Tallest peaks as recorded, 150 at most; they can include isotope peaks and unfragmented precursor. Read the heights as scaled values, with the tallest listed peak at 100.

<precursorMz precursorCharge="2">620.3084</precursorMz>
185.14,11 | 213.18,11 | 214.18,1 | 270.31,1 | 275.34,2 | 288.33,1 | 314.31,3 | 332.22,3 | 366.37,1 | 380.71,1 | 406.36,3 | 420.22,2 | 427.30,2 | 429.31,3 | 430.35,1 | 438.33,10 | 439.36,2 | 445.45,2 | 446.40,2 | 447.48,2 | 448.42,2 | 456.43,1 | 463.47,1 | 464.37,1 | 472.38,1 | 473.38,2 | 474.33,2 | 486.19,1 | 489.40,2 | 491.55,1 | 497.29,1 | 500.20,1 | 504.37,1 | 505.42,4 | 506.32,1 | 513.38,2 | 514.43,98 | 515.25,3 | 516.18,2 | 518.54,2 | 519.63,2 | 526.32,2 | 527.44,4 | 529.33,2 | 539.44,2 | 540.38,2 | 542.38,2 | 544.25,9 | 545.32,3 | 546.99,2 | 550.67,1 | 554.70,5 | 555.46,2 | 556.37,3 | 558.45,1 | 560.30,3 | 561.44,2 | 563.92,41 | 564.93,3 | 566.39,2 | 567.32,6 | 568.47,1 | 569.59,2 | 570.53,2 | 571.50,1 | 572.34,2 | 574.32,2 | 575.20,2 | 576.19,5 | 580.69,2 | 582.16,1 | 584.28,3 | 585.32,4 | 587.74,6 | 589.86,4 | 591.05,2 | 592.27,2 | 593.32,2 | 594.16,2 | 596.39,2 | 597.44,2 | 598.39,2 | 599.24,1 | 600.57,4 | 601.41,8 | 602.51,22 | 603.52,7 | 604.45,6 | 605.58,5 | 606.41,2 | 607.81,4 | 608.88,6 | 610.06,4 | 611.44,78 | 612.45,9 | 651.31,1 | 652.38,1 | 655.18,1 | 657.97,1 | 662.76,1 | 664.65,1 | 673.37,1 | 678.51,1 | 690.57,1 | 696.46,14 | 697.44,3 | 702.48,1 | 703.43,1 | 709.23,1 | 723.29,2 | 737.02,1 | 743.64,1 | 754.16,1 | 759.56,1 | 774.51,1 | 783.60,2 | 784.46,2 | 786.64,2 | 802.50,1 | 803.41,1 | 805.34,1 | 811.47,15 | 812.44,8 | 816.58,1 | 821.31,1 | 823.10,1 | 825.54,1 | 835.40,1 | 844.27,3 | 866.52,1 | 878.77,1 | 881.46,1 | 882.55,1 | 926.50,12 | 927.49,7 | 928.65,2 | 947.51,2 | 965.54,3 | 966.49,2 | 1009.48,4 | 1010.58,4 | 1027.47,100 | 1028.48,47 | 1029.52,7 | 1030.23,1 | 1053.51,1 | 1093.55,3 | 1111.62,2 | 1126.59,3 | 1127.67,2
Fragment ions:
- 185.14: a2
- 213.18: b2
- 275.34: y2
- 314.31: b3
- 429.31: b4
- 438.33: y3
- 439.36: y3 iso1
- 514.43: y8++
- 544.25: b5
- 545.32: b5 iso1
- 563.92: y9++
- 567.32: y4
- 568.47: y4 iso1
- 611.44: precursor-H2O++
- 696.46: y5
- 697.44: y5 iso1
- 811.47: y6
- 812.44: y6 iso1
- 926.50: y7
- 927.49: y7 iso1
- 965.54: b8
- 966.49: b8 iso1
- 1009.48: y8-H2O
- 1027.47: y8
- 1028.48: y8 iso1
- 1093.55: b9
- 1126.59: y9
- 1127.67: y9 iso1
Top candidate: IVTDDEEYKK - 99%
Modified residues: none | Theoretical neutral mass: 1238.6030 Da | Explained intensity: 64% | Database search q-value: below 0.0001 | Precursor neutral mass: 1238.602 Da | Order not shown by the fragments: none

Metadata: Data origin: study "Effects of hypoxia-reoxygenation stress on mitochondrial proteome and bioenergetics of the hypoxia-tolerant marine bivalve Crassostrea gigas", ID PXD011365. Sample species: Magallana gigas. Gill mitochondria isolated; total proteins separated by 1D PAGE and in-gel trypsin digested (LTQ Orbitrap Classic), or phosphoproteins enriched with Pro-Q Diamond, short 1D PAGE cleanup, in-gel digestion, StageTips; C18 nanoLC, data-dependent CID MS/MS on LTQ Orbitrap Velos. Recorded for this sample: material: gill mitochondria; extract: phosphoprotein-enriched mitochondrial proteins. Digestion of the proteins employed trypsin. The fragment scans are low resolution (about ±0.5 m/z).